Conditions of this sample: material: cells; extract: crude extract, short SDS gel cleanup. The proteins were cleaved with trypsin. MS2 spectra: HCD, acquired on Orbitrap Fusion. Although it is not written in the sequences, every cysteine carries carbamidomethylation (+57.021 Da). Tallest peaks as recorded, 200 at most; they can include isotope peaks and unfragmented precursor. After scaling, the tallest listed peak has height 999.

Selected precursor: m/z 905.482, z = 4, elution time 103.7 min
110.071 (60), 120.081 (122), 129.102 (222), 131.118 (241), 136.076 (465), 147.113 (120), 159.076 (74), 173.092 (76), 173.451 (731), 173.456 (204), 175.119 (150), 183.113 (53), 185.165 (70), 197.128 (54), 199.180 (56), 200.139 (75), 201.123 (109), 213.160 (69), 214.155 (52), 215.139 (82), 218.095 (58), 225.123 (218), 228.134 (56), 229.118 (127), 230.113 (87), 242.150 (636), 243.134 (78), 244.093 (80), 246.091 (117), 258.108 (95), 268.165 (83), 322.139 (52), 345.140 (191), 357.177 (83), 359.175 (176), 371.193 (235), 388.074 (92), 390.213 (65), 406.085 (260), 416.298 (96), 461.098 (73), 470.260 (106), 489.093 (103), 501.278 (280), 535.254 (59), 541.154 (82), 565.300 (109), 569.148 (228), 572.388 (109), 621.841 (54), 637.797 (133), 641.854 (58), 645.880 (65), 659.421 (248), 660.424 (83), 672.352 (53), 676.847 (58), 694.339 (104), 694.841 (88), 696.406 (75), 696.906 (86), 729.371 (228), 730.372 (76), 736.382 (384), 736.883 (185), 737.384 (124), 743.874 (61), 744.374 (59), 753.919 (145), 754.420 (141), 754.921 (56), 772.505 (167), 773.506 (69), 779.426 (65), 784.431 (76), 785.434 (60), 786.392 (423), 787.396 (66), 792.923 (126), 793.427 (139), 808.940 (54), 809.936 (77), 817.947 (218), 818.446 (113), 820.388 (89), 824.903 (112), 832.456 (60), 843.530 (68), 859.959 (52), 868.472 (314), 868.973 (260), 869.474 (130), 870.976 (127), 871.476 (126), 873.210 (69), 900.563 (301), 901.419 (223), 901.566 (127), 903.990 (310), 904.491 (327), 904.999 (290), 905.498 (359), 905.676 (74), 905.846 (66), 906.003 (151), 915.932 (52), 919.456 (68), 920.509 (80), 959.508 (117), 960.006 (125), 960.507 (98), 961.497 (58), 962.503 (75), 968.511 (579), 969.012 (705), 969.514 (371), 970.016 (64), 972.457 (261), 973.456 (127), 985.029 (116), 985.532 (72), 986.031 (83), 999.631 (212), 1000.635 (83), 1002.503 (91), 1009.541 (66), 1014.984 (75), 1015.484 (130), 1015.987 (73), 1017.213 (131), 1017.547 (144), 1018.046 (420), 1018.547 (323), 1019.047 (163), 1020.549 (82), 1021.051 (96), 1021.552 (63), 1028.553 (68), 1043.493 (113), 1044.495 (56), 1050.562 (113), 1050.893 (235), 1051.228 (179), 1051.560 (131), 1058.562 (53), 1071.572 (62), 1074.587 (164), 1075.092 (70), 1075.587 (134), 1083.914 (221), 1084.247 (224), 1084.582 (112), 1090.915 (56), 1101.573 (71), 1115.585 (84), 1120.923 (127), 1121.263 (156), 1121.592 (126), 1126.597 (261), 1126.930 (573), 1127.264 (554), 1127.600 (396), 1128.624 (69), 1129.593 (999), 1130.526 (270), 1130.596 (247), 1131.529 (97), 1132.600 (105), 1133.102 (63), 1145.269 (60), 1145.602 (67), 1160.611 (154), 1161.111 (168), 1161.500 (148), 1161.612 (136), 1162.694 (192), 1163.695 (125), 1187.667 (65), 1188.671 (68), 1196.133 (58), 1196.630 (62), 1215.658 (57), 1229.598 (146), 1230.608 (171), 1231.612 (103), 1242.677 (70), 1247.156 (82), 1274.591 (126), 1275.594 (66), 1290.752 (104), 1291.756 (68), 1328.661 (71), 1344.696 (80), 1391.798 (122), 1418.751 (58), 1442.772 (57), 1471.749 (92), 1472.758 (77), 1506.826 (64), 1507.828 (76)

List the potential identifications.
LQEVTGRPFVTAGDLVEATQDTGAYVQISGVLKR (confidence 95%)

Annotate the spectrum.
imm(F) = 120.081, imm(Y) = 136.076, y1 = 175.119, y3-NH3++ = 200.139, a2 = 214.155, b2-NH3 = 225.123, int TAG = 230.113, b2 = 242.150, int AGD = 244.093, int TQD = 345.140, int QEV = 357.177, b3 = 371.193, y3 = 416.298, b4 = 470.260, y5 = 572.388, y12++ = 645.880, y6 = 659.421, y6 isotope = 660.424, y13++ = 696.406, y13++ isotope = 696.906, b14++ = 736.382, b14++ isotope = 736.883, b14++ 2nd isotope = 737.384, y14++ = 753.919, y14++ isotope = 754.420, y14++ 2nd isotope = 754.921, y7 = 772.505, y7 isotope = 773.506, b7 = 784.431, b7 isotope = 785.434, b15++ = 792.923, b15++ isotope = 793.427, y15-H2O++ = 808.940, y15++ = 817.947, y15++ isotope = 818.446, y16-NH3++ = 859.959, y16++ = 868.472, y16++ isotope = 868.973, y16++ 2nd isotope = 869.474, y8 = 900.563, y8 isotope = 901.566, y18-H2O++ = 959.508, y18-H2O++ isotope = 960.006, y18-H2O++ 2nd isotope = 960.507, y18++ = 968.511, y18++ isotope = 969.012, y18++ 2nd isotope = 969.514, y18++ 3rd isotope = 970.016, y9 = 999.631, y9 isotope = 1000.635, y19-NH3++ = 1009.541, y19++ = 1018.046, y19++ isotope = 1018.547, y19++ 2nd isotope = 1019.047, b9 = 1028.553, y30+++ = 1050.562, y30+++ isotope = 1050.893, y30+++ 2nd isotope = 1051.228, y30+++ 3rd isotope = 1051.560, y20++ = 1074.587, y20++ isotope = 1075.092, y20++ 2nd isotope = 1075.587, y32+++ = 1126.597, y32+++ isotope = 1126.930, y32+++ 2nd isotope = 1127.264, y32+++ 3rd isotope = 1127.600, y22++ = 1160.611, y22++ isotope = 1161.111, y22++ 2nd isotope = 1161.612, y10 = 1162.694, y10 isotope = 1163.695, y23++ = 1196.133, y23++ isotope = 1196.630, y12 = 1290.752, y12 isotope = 1291.756, y13 = 1391.798, b14 = 1471.749, b14 isotope = 1472.758, y14 = 1506.826, y14 isotope = 1507.828

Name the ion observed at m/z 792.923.
m/z: 792.923 | Ion: b15++ | Description: the first 15 residues (LQEVTGRPFVTAGDL), charge 2+

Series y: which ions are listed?
y1, y3, y5, y6, y7, y8, y9, y10, y12, y13, y14, y15, y16, y18, y19, y20, y22, y23, y30 and y32.